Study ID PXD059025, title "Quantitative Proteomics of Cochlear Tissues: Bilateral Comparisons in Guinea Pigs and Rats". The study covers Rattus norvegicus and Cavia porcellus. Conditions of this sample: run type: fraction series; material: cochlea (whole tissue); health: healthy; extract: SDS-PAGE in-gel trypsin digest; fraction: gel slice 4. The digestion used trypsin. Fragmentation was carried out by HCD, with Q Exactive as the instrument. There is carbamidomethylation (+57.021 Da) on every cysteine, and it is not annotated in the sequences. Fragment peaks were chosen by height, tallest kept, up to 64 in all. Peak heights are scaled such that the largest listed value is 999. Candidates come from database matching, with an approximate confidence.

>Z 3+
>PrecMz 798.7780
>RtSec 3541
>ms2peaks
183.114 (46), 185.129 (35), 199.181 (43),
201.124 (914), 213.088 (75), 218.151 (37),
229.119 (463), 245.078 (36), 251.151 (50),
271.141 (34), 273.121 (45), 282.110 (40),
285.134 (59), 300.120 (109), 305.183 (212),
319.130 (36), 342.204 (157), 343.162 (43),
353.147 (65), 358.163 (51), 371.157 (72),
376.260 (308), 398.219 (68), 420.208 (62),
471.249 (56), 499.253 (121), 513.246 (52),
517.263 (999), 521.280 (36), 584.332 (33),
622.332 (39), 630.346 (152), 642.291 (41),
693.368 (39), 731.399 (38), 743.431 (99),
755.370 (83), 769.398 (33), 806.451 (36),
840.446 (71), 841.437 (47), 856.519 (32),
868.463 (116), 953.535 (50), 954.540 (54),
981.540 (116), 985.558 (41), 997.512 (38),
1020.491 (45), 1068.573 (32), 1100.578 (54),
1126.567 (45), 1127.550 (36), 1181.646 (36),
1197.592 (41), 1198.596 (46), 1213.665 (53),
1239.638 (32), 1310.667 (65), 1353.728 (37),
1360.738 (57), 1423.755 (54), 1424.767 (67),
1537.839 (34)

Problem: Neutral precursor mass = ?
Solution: The calculation (m/z − 1.00728) × 3 returns 2393.312 Da.

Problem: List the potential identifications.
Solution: DILATNGVIHFIDELLIPDSAK
Assignment confidence: secure
Runners-up: none found

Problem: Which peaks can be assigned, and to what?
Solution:
| m/z | ion |
|---|---|
| 185.129 | int LA |
| 201.124 | a2 |
| 213.088 | int PD |
| 218.151 | y2 |
| 229.119 | b2 |
| 245.078 | int DE |
| 251.151 | int IH |
| 271.141 | int NGV |
| 273.121 | int TNG |
| 282.110 | int PDS-H2O |
| 285.134 | int HF |
| 300.120 | int PDS |
| 305.183 | y3 |
| 342.204 | b3 |
| 358.163 | int IDE |
| 371.157 | int PDSA |
| 398.219 | int IHF |
| 420.208 | y4 |
| 471.249 | int IDEL |
| 499.253 | y5-H2O |
| 513.246 | int HFID |
| 517.263 | y5 |
| 630.346 | y6 |
| 743.431 | y7 |
| 856.519 | y8 |
| 985.558 | y9 |
| 1100.578 | y10 |
| 1181.646 | b11 |
| 1213.665 | y11 |
| 1360.738 | y12 |

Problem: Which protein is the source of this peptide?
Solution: Transforming growth factor-beta-induced protein ig-h3 (Tgfbi, D4A8G5, Rattus norvegicus), residues 356 to 377 (shared; other genes: 1).

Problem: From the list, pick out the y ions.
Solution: y2, y3, y4, y5, y6, y7, y8, y9, y10, y11 and y12.

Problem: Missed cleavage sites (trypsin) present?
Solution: No missed sites.

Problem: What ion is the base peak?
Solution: m/z 517.263, ion y5, the last 5 residues (PDSAK), charge 1+.